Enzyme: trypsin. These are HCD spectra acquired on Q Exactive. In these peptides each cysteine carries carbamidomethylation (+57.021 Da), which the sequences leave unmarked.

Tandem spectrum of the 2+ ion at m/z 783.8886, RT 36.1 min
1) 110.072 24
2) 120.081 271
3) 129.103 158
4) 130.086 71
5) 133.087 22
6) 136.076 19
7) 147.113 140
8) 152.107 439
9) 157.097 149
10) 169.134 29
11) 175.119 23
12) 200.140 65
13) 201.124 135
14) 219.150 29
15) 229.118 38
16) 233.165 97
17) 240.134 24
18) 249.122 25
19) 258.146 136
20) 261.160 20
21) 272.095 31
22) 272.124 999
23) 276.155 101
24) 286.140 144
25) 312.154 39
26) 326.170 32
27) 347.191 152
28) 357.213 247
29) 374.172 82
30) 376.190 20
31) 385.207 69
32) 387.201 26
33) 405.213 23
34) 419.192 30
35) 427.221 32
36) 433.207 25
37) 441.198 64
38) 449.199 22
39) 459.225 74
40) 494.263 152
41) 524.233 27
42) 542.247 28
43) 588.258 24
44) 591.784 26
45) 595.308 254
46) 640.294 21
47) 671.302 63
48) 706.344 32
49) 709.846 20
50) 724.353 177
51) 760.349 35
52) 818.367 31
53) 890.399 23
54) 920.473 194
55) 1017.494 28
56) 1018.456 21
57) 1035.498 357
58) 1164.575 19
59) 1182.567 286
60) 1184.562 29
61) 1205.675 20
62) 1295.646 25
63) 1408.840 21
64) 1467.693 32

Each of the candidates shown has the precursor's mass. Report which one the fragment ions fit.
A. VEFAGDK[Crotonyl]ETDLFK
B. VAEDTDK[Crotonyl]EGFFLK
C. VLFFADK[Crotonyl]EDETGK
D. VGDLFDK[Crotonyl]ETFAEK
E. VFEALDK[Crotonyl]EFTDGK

The answer is D. For the b and y ions, the match counts are 4 for A, 2 for B, 2 for C, 15 for D and 3 for E.

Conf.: almost certain
Annotation: 120.081 -> imm F | 129.103 -> a2 | 130.086 -> y1-NH3 | 147.113 -> y1 | 157.097 -> b2 | 201.124 -> internal DL-CO | 229.118 -> internal DL | 233.165 -> internal LF-CO | 249.122 -> internal TF | 258.146 -> y2-H2O | 261.160 -> internal LF | 272.124 -> b3 | 276.155 -> y2 | 286.140 -> internal GDL | 312.154 -> internal DK[Crotonyl] | 326.170 -> internal K[Crotonyl]E | 347.191 -> y3 | 357.213 -> a4 | 385.207 -> b4 | 427.221 -> internal K[Crotonyl]ET | 433.207 -> internal GDLF | 441.198 -> internal DK[Crotonyl]E | 459.225 -> internal FDK[Crotonyl] | 494.263 -> y4 | 542.247 -> internal DK[Crotonyl]ET | 591.784 -> y9++ | 595.308 -> y5 | 706.344 -> y6-H2O | 724.353 -> y6 | 920.473 -> y7 | 1017.494 -> y8-H2O | 1035.498 -> y8 | 1182.567 -> y9 | 1295.646 -> y10 | 1467.693 -> y12